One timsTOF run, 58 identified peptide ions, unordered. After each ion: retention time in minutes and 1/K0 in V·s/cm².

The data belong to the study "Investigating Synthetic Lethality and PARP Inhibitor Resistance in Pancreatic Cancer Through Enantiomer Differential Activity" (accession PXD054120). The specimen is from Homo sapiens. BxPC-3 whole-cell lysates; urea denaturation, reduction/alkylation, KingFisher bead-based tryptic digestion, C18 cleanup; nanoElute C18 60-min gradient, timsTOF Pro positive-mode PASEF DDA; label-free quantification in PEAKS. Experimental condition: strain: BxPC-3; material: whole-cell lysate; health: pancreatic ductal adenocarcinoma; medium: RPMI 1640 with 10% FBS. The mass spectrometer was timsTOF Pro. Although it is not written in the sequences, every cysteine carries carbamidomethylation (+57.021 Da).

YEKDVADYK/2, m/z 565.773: 14.7 min, 1/K0 0.883
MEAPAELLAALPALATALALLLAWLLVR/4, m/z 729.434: 59.2 min, 1/K0 1.049
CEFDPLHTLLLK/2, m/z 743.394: 45.8 min, 1/K0 1.030
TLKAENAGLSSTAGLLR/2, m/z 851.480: 30.3 min, 1/K0 1.103
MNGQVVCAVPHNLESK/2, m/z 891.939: 25.9 min, 1/K0 1.171
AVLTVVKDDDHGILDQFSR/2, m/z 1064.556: 38.0 min, 1/K0 1.268
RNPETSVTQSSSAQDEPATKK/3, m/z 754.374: 13.7 min, 1/K0 0.994
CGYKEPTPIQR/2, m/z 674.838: 17.4 min, 1/K0 0.947
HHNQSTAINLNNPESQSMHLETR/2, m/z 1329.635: 24.3 min, 1/K0 1.262
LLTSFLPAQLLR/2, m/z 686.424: 52.7 min, 1/K0 0.993
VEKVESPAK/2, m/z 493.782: 7.8 min, 1/K0 0.823
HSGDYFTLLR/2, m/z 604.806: 33.6 min, 1/K0 0.911
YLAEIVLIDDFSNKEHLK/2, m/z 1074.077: 43.9 min, 1/K0 1.295
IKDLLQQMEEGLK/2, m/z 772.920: 41.6 min, 1/K0 1.049
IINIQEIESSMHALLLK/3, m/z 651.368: 56.4 min, 1/K0 0.929
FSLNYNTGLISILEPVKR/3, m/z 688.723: 50.3 min, 1/K0 0.994
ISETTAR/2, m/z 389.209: 7.9 min, 1/K0 0.751
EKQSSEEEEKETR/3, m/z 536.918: 7.0 min, 1/K0 0.839
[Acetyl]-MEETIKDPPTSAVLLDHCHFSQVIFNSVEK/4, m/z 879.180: 47.7 min, 1/K0 1.050
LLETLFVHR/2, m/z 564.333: 35.2 min, 1/K0 0.917
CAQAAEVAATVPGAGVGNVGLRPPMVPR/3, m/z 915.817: 39.3 min, 1/K0 1.219
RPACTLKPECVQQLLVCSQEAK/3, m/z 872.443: 33.1 min, 1/K0 0.979
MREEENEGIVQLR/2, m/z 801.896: 24.4 min, 1/K0 1.048
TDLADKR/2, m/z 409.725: 10.0 min, 1/K0 0.757
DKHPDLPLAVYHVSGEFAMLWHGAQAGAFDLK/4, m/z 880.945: 53.9 min, 1/K0 1.098
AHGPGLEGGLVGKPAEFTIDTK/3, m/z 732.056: 33.1 min, 1/K0 0.913
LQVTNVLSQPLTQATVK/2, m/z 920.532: 41.1 min, 1/K0 1.140
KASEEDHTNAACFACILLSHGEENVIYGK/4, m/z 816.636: 41.6 min, 1/K0 1.067
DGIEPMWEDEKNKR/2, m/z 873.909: 24.6 min, 1/K0 1.085
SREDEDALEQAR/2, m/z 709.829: 16.5 min, 1/K0 0.966
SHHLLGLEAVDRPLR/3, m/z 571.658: 27.0 min, 1/K0 0.878
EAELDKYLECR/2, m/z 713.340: 29.4 min, 1/K0 1.005
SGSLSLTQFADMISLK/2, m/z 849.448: 54.4 min, 1/K0 1.110
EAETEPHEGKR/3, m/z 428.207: 7.1 min, 1/K0 0.755
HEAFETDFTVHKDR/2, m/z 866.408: 17.3 min, 1/K0 1.111
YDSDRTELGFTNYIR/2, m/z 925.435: 35.6 min, 1/K0 1.113
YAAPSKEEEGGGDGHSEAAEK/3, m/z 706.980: 12.9 min, 1/K0 0.956
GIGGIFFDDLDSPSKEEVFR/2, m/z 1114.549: 47.7 min, 1/K0 1.246
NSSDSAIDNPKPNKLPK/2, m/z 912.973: 16.8 min, 1/K0 1.095
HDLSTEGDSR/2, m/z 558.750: 7.8 min, 1/K0 0.871
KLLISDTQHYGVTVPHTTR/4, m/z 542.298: 26.6 min, 1/K0 0.871
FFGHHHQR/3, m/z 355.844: 6.8 min, 1/K0 0.697
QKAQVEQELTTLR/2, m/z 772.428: 25.3 min, 1/K0 1.017
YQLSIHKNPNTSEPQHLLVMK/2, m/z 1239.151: 27.9 min, 1/K0 1.257
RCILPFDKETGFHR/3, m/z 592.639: 26.2 min, 1/K0 0.866
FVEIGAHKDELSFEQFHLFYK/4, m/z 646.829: 42.5 min, 1/K0 0.915
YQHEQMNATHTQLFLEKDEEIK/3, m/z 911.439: 26.6 min, 1/K0 1.012
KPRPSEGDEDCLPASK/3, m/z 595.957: 13.9 min, 1/K0 0.803
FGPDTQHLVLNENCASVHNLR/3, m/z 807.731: 31.1 min, 1/K0 1.008
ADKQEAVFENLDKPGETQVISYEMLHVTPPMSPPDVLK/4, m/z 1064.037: 49.1 min, 1/K0 1.177
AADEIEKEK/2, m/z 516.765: 7.8 min, 1/K0 0.850
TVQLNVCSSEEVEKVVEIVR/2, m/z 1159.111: 44.2 min, 1/K0 1.340
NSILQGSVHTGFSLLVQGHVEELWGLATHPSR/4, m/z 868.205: 52.2 min, 1/K0 1.089
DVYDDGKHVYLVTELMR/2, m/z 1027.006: 40.8 min, 1/K0 1.188
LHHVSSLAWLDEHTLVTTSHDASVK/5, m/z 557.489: 32.6 min, 1/K0 0.862
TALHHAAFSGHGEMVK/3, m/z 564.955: 15.2 min, 1/K0 0.855
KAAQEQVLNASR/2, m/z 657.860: 14.5 min, 1/K0 0.944
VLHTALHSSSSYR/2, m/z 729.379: 14.3 min, 1/K0 1.042